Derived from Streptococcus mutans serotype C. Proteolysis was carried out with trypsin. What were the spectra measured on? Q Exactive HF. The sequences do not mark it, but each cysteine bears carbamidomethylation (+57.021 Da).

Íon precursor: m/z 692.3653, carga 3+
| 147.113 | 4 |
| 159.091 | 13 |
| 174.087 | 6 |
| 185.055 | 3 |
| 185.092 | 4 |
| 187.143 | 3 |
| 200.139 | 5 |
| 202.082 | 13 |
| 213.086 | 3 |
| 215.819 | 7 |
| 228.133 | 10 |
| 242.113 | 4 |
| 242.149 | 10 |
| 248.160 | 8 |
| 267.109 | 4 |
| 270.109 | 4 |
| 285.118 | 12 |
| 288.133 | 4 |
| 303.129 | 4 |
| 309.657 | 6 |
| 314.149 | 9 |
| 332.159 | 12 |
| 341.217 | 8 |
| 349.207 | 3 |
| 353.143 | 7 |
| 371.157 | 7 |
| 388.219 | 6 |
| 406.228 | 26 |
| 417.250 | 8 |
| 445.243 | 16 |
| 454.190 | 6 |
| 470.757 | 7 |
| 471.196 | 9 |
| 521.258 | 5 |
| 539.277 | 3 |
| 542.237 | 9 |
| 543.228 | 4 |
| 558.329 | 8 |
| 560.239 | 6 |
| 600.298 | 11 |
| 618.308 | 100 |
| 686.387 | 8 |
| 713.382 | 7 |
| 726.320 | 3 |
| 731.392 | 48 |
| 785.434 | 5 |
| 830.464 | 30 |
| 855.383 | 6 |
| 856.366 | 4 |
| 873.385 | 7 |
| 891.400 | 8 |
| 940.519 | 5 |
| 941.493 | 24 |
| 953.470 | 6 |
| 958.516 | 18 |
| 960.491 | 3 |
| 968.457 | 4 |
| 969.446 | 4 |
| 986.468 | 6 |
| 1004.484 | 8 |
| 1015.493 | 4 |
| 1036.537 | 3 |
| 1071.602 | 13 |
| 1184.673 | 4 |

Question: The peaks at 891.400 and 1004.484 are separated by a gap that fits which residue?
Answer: The step is 113.084; leucine or isoleucine (L/I) has residue mass 113.084 and matches it.

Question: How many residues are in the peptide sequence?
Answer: 19 residues.

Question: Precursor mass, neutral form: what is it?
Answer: Neutral mass = 3 × (m/z − 1.00728) = 2074.074 Da.

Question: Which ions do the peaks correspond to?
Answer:
147.11: y1
248.16: y2
349.21: y3
406.23: y4
521.26: y5
618.31: y6
309.66: y6^2
731.39: y7
830.46: y8
958.52: y9
1071.60: y10
202.08: b2
303.13: b3
560.24: b5
891.40: b8
1004.48: b9
388.22: y4-H2O
600.30: y6-H2O
713.38: y7-H2O
941.49: y9-NH3
470.76: y9-H2O^2
785.43: y15-NH3^2
185.06: b2-NH3
285.12: b3-H2O
471.20: b4-H2O
542.24: b5-H2O
726.32: b7-H2O
873.39: b8-H2O
986.47: b9-H2O
174.09: a2
185.09: internal-PS
200.14: internal-QV-CO
213.09: internal-PD
228.13: internal-QV
242.15: internal-IQ
270.11: internal-PDG
288.13: internal-TW
314.15: internal-PSF-H2O
332.16: internal-PSF
341.22: internal-IQV
371.16: internal-PDGT
445.24: internal-PSFL
558.33: internal-PSFLI
686.39: internal-PSFLIQ
159.09: W immonium

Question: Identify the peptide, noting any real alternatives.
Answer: {"NSTWAPSFLIQVLPDGTTK": "firm, 99%"}

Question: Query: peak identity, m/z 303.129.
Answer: For m/z 303.129, the assignment is b3: the first 3 residues (NST), charge 1+.

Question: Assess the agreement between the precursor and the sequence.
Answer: The calculated m/z equals 692.3651; accordingly, the error equals +0.3 ppm.

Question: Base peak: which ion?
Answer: The ion at m/z 618.308 is y6, corresponding to the last 6 residues (PDGTTK), charge 1+.

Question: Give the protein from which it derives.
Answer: Levansucrase (ftf, P11701), residues 607 to 625.